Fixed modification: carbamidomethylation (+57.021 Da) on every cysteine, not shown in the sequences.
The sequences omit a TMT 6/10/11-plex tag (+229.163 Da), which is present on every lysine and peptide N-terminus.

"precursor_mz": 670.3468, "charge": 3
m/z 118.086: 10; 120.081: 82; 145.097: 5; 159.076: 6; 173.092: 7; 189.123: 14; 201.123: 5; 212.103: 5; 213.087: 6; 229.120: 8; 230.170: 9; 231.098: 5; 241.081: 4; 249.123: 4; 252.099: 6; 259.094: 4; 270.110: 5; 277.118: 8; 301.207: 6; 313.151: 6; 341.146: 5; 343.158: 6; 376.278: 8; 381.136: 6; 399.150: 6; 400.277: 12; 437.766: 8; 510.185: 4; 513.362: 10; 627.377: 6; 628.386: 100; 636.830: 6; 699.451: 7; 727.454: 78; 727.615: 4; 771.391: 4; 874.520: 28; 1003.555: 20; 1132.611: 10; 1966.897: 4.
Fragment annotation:
ion	m/z
y1 +V	118.09
y2 +A	189.12
b1 +A	301.21
b2 +V	400.28
b3 +L	513.36
b4 +D	628.39
b5 +V	727.45
b6 +F	874.52
b7 +E	1003.56
b8 +E	1132.61
AT-CO internal	145.10
GT internal	159.08
AT internal	173.09
LD-CO internal	201.12
TE-H2O internal	213.09
LD internal	229.12
TE internal	231.10
EE-H2O internal	241.08
FE-CO internal	249.12
EE internal	259.09
FE internal	277.12
immonium F	120.08
whole tag	230.17
Peptide call: AVLDVFEEGTEASAATAV, probability 99%
Formula: C85[13C]4H142N19[15N]O32 | Calculated mass: 2008.0204 Da | Mass error: -0.9 ppm | Share of listed intensity explained: 82% | Organism: Homo sapiens | Termini: one end was not made by the enzyme | Order taken from the database: G9-T16

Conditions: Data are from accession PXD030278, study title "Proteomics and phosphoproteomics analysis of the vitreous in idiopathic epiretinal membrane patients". Material from Homo sapiens was analysed. Sample conditions: material: vitreous humor. The proteins had been digested by trypsin. Precursors were fragmented using HCD; instrument: Orbitrap Exploris 480.